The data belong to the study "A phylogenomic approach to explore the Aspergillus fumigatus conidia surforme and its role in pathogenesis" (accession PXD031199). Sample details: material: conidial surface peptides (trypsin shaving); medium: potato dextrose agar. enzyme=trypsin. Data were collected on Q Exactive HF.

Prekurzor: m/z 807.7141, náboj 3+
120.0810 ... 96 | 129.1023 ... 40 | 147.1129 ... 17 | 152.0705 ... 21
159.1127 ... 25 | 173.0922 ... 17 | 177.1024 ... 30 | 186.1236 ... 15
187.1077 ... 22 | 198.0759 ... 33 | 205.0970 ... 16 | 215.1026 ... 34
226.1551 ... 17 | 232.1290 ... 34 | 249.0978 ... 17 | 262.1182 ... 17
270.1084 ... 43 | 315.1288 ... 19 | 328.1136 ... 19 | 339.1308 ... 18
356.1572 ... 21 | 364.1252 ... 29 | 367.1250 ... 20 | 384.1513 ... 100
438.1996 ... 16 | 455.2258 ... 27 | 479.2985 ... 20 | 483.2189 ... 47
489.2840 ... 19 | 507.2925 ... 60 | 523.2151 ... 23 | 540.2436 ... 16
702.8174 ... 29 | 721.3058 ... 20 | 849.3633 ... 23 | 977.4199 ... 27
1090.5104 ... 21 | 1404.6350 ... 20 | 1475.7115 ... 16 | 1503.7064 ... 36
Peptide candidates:
1) SVEMHHQQLQEGVPGDNVGFNV, very likely
Calculated monoisotopic mass: 2420.1179 Da | Bond coverage: 8 of 21 | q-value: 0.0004 | Precursor neutral mass: 2420.120 Da | Termini: one end was not made by the enzyme | Residues the ladder does not order: S1-V2, E3-H6, Q10-G12, P14-F20, N21-V22
Labelled peaks:
232.1290,y2
187.1077,b2
721.3058,b6
849.3633,b7
977.4199,b8
1090.5104,b9
1404.6350,b12
702.8174,b12++
1503.7064,b13
215.1026,y2-NH3
159.1127,a2
1475.7115,a13
270.1084,internal-PGD
315.1288,internal-QEG
384.1513,internal-PGDN
483.2189,internal-PGDNV
540.2436,internal-PGDNVG
120.0810,Imm-F